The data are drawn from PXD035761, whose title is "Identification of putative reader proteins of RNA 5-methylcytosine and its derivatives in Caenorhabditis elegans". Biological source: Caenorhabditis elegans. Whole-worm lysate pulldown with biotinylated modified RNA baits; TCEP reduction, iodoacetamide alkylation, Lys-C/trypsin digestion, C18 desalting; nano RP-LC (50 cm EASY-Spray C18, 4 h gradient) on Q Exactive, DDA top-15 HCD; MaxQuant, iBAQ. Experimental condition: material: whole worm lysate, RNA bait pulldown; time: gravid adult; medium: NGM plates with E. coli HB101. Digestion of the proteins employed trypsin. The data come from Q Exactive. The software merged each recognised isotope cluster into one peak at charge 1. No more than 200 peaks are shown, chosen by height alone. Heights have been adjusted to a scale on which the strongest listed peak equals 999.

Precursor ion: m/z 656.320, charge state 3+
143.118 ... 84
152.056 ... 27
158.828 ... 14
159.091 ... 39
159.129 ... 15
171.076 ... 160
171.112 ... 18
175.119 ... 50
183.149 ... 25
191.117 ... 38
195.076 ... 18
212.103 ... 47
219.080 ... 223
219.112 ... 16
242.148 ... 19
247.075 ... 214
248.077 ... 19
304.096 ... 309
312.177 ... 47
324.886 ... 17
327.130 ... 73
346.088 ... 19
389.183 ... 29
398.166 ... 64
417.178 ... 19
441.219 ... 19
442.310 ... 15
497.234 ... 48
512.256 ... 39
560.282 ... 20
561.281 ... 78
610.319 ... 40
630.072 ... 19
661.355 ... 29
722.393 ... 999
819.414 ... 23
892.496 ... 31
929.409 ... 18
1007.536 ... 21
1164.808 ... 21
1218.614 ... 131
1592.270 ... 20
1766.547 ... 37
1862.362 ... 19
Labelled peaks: 143.118 GI-CO internal; 171.112 GI internal; 175.119 y1; 191.117 AF-CO internal; 212.103 NP internal; 219.080 a2; 219.112 AF internal; 242.148 GIA internal; 247.075 b2; 248.077 b2 isotope; 304.096 b3; 312.177 y2; 327.130 PND internal; 389.183 a4; 398.166 PNDA internal; 417.178 b4; 441.219 y3; 497.234 PNDAV internal; 512.256 y4; 561.281 y10 2+; 722.393 y6; 892.496 y8; 1007.536 y9; 1218.614 y11
Proposed sequence: DMGIAFNPNDAVPIAEHR
Certainty: very strong, 99%
Molecular formula: C85H131N25O27S
Calculated monoisotopic mass: 1965.9367 Da
Explained intensity: 82%
Cleavages seen: 12 of 17
Protein: Nucleolar protein 16 (nol-16, Q94402)
Protein positions: 56-73
Species: Caenorhabditis elegans